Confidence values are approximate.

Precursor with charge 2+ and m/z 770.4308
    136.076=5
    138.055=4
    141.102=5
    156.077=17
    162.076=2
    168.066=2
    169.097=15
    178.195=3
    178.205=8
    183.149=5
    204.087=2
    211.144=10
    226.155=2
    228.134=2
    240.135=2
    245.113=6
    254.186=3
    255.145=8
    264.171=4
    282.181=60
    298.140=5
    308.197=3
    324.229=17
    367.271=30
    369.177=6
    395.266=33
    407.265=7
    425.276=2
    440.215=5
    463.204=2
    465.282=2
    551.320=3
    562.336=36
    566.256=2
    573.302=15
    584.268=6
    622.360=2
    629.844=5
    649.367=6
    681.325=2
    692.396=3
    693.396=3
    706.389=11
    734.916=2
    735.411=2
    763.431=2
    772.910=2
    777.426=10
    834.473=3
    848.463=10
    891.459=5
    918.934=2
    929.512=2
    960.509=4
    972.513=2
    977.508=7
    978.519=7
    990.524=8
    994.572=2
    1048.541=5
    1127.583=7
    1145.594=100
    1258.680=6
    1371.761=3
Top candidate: APLLPAEAAGSPPIVH
Reliability: 0.99
Elemental formula: C71H114N18O20
Theoretical neutral mass: 1538.8457 Da
Error: +0.9 ppm
Share of listed intensity explained: 85%
Bonds covered: 14 of 15
From protein: Uncharacterized protein (PHYPA_017481, A0A2K1JM83)
Location: 35-50
Species: Physcomitrium patens
Observed mass: 1538.847 Da
Residues whose order the peaks leave open: P13-I14
Interpreted peaks:
    136.076=5 [n/a]
    138.055=4 [n/a]
    141.102=5 [a2]
    156.077=17 [y1]
    162.076=2 [n/a]
    168.066=2 [n/a]
    169.097=15 [b2]
    178.195=3 [n/a]
    178.205=8 [n/a]
    183.149=5 [internal PL-CO]
    204.087=2 [n/a]
    211.144=10 [internal PL]
    226.155=2 [n/a]
    228.134=2 [n/a]
    240.135=2 [n/a]
    245.113=6 [n/a]
    254.186=3 [a3]
    255.145=8 [y2]
    264.171=4 [b3-H2O]
    282.181=60 [b3]
    298.140=5 [internal PAE]
    308.197=3 [internal PPI]
    324.229=17 [internal PLL]
    367.271=30 [a4]
    369.177=6 [internal PAEA]
    395.266=33 [b4]
    407.265=7 [internal PPIV]
    425.276=2 [n/a]
    440.215=5 [internal PAEAA]
    463.204=2 [n/a]
    465.282=2 [y4]
    551.320=3 [n/a]
    562.336=36 [y5]
    566.256=2 [n/a]
    573.302=15 [y12 2+]
    584.268=6 [n/a]
    622.360=2 [n/a]
    629.844=5 [y13 2+]
    649.367=6 [y6]
    681.325=2 [n/a]
    692.396=3 [b7]
    693.396=3 [n/a]
    706.389=11 [y7]
    734.916=2 [y15 2+]
    735.411=2 [y15 2+ 13C]
    763.431=2 [b8]
    772.910=2 [n/a]
    777.426=10 [y8]
    834.473=3 [b9]
    848.463=10 [y9]
    891.459=5 [n/a]
    918.934=2 [n/a]
    929.512=2 [n/a]
    960.509=4 [b11-H2O]
    972.513=2 [n/a]
    977.508=7 [y10]
    978.519=7 [b11]
    990.524=8 [n/a]
    994.572=2 [n/a]
    1048.541=5 [y11]
    1127.583=7 [y12-H2O]
    1145.594=100 [y12]
    1258.680=6 [y13]
    1371.761=3 [y14]

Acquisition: The sample comes from Physcomitrium patens. Conditions of this sample: material: gametophore; extract: endogenous peptides. These peptides were analyzed without prior protease digestion. Acquisition: HCD on Q Exactive HF.